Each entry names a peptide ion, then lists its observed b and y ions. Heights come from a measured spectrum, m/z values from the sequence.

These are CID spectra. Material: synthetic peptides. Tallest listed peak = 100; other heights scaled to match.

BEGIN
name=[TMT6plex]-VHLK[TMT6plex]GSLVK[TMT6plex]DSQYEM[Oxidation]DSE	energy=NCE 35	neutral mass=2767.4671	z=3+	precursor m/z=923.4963
m/e|abundance|assignment
329.239|4|b1
466.298|4|b2
468.823|6|b4^2
497.155|4|y4
540.850|3|b6^2
579.382|3|b3
597.392|7|b7^2
646.926|8|b8^2
789.261|4|y6
825.555|17|b9^2
883.069|100|b10^2
888.414|2|y13^2
926.585|1|b11^2
936.639|1|b4
990.614|16|b12^2
993.661|2|b5
1004.351|7|y8
1072.146|10|b13^2
1095.554|5|y15^2
1136.667|12|b14^2
1152.096|3|y16^2
1193.777|1|b7
1220.625|9|y17^2
1292.845|1|b8
1476.636|2|y10
1832.842|1|y14
END

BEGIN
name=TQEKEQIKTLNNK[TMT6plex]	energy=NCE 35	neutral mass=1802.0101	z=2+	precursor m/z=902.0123
m/e|abundance|assignment
359.156|8|b3
372.680|10|b6^2
376.276|90|y1
429.222|6|b7^2
473.798|15|y6^2
487.251|28|b4
490.319|51|y2
530.340|5|y7^2
543.793|17|b9^2
594.369|4|y8^2
600.335|40|b10^2
604.362|33|y3
616.294|6|b5
657.357|14|b11^2
714.378|100|b12^2
717.446|21|y4
722.938|6|y10^2
744.352|15|b6
787.459|13|y11^2
818.493|43|y5
851.488|12|y12^2
857.436|19|b7
946.588|38|y6
985.531|62|b8
1059.672|37|y7
1086.579|16|b9
1187.731|4|y8
1199.663|22|b10
1313.706|31|b11
1316.774|18|y9
1427.749|29|b12
1444.869|6|y10
1573.911|15|y11
END

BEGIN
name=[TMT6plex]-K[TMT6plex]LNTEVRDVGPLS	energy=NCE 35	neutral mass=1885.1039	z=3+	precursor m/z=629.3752
m/e|abundance|assignment
316.187|5|y3
350.760|8|b2^2
373.208|3|y4
407.781|32|b3^2
458.305|13|b4^2
472.277|100|y5
486.261|3|y9^2
522.826|45|b5^2
572.361|24|b6^2
587.304|11|y6
650.349|3|y12^2
700.512|11|b2
707.925|29|b8^2
743.405|11|y7
757.459|13|b9^2
785.969|74|b10^2
814.555|5|b3
834.496|8|b11^2
842.473|34|y8
891.038|21|b12^2
971.516|5|y9
1044.645|3|b5
1072.563|11|y10
1186.606|8|y11
1299.690|3|y12
END

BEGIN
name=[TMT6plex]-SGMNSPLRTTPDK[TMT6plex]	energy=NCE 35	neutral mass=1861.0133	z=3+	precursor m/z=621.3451
m/e|abundance|assignment
294.681|4|y3^2
317.202|3|b1
345.205|2|y4^2
374.224|3|b2
376.276|50|y1
473.780|2|y6^2
491.303|4|y2
505.264|5|b3
530.322|1|y7^2
536.792|11|b8^2
578.848|8|y8^2
587.316|4|b9^2
588.355|37|y3
637.840|7|b10^2
679.385|5|y10^2
686.366|1|b11^2
689.403|10|y4
706.339|17|b5
743.880|100|b12^2
744.906|23|y11^2
773.416|11|y12^2
790.451|12|y5
916.476|6|b7
1156.689|1|y8
END